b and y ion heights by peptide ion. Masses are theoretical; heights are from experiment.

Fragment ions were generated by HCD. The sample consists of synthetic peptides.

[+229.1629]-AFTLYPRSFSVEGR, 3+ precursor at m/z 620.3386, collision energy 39
175.119 : 71 <y1>
232.140 : 100 <y2>
301.207 : 20 <b1>
361.183 : 4 <y3>
448.276 : 19 <b2>
460.251 : 6 <y4>
517.773 : 12 <y9++>
539.816 : 13 <b7++>
547.283 : 15 <y5>
549.323 : 62 <b3>
583.332 : 5 <b8++>
662.407 : 65 <b4>
694.352 : 16 <y6>
700.382 : 28 <b10++>
706.370 : 9 <y12++>
749.916 : 18 <b11++>
779.904 : 21 <y13++>
781.384 : 29 <y7>
814.438 : 46 <b12++>
825.471 : 28 <b5>
842.948 : 22 <b13++>

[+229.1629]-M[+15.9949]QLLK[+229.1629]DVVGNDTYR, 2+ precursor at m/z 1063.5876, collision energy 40
175.119 : 58 <y1>
338.182 : 16 <y2>
377.206 : 6 <b1>
439.230 : 100 <y3>
505.264 : 3 <b2>
554.257 : 9 <y4>
668.300 : 6 <y5>
698.375 : 3 <y10++>
725.321 : 22 <y6>
731.432 : 3 <b4>
754.917 : 6 <y11++>
811.459 : 6 <y12++>
824.390 : 18 <y7>
875.488 : 8 <y13++>
923.458 : 91 <y8>
1038.485 : 19 <y9>
1395.743 : 10 <y10>
1508.827 : 9 <y11>
1621.911 : 4 <y12>
1749.970 : 4 <y13>

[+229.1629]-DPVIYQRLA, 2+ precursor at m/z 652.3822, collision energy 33
203.139 : 5 <y2>
345.197 : 100 <b1>
359.240 : 4 <y3>
442.250 : 3 <b2>
480.287 : 1 <y8++>
487.299 : 4 <y4>
541.318 : 23 <b3>
551.316 : 30 <b7++>
607.858 : 5 <b8++>
650.362 : 10 <y5>
654.402 : 38 <b4>
763.446 : 7 <y6>
817.466 : 13 <b5>
862.515 : 3 <y7>
945.524 : 5 <b6>
959.567 : 89 <y8>

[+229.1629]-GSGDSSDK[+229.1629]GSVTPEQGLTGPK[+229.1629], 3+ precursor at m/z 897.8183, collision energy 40
287.192 : 16 <b1>
316.202 : 9 <y4++>
374.224 : 16 <b2>
376.276 : 42 <y1>
431.245 : 6 <b3>
473.328 : 79 <y2>
530.350 : 100 <y3>
546.272 : 80 <b4>
578.332 : 6 <y9++>
596.814 : 11 <b8++>
625.325 : 17 <b9++>
631.398 : 90 <y4>
633.304 : 12 <b5>
668.841 : 72 <b10++>
718.375 : 40 <b11++>
720.336 : 10 <b6>
744.482 : 16 <y5>
768.899 : 46 <b12++>
801.503 : 48 <y6>
835.363 : 85 <b7>
881.947 : 20 <b14++>
929.046 : 14 <y14++>
929.562 : 28 <y7>
945.976 : 15 <b15++>
974.487 : 17 <b16++>
1031.029 : 7 <b17++>
1058.604 : 11 <y8>
1073.591 : 8 <y17++>
1155.657 : 59 <y9>
1192.621 : 8 <b8>
1256.705 : 12 <y10>
1336.674 : 10 <b10>

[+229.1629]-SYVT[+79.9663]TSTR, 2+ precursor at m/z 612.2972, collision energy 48
175.119 : 100 <y1>
276.167 : 13 <y2>
317.202 : 58 <b1>
323.134 : 3 <y5++>
363.199 : 16 <y3>
464.246 : 16 <y4>
480.266 : 78 <b2>
579.334 : 24 <b3>

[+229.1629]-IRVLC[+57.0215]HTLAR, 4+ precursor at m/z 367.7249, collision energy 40
175.119 : 100 <y1>
180.124 : 2 <y3++>
246.156 : 63 <y2>
250.181 : 83 <b2++>
299.177 : 2 <y5++>
299.716 : 19 <b3++>
343.254 : 23 <b1>
356.258 : 22 <b4++>
359.240 : 52 <y3>
431.927 : 2 <b9+++>
436.273 : 15 <b5++>
460.288 : 36 <y4>
499.355 : 7 <b2>
504.802 : 2 <b6++>
597.347 : 4 <y5>
598.424 : 5 <b3>
711.508 : 6 <b4>
871.539 : 3 <b5>

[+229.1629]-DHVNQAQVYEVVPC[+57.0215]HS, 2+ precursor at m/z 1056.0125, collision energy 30
243.109 : 37 <y2>
345.197 : 20 <b1>
403.139 : 8 <y3>
482.256 : 7 <b2>
500.192 : 100 <y4>
561.299 : 19 <b8++>
581.324 : 10 <b3>
599.261 : 14 <y5>
642.830 : 8 <b9++>
695.367 : 7 <b4>
707.352 : 36 <b10++>
756.886 : 18 <b11++>
823.426 : 10 <b5>
894.463 : 10 <b6>
1003.491 : 18 <b15++>
1022.522 : 15 <b7>
1121.590 : 17 <b8>
1284.653 : 8 <b9>
1413.696 : 14 <b10>
1512.764 : 21 <b11>
1611.833 : 29 <b12>

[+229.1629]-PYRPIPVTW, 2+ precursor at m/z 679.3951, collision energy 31
205.097 : 41 <y1>
306.145 : 89 <y2>
428.766 : 39 <b5++>
477.292 : 36 <b6++>
490.286 : 6 <b2>
502.266 : 48 <y4>
526.826 : 72 <b7++>
577.350 : 100 <b8++>
646.387 : 18 <b3>
712.403 : 8 <y6>
856.524 : 57 <b5>
868.504 : 7 <y7>
953.577 : 5 <b6>
1031.567 : 8 <y8>
1052.645 : 69 <b7>
1153.693 : 32 <b8>

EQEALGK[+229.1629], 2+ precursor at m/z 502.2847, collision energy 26
258.108 : 11 <b2>
376.276 : 11 <y1>
387.151 : 5 <b3>
433.297 : 100 <y2>
458.188 : 5 <b4>
546.381 : 44 <y3>
571.272 : 4 <b5>
617.418 : 21 <y4>
746.461 : 24 <y5>

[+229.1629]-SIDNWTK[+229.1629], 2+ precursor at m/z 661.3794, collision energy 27
317.202 : 30 <b1>
376.276 : 30 <y1>
430.286 : 20 <b2>
477.323 : 20 <y2>
545.313 : 100 <b3>
659.356 : 10 <b4>
663.403 : 10 <y3>
777.446 : 50 <y4>
892.473 : 10 <y5>

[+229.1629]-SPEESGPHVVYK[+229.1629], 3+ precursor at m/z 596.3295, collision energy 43
317.202 : 52 <b1>
376.276 : 75 <y1>
437.771 : 2 <y5++>
525.756 : 32 <b8++>
539.339 : 84 <y2>
543.298 : 46 <b3>
575.291 : 2 <b9++>
638.407 : 74 <y3>
672.340 : 31 <b4>
737.476 : 28 <y4>
759.372 : 23 <b5>
816.394 : 100 <b6>
874.535 : 4 <y5>
913.446 : 3 <b7>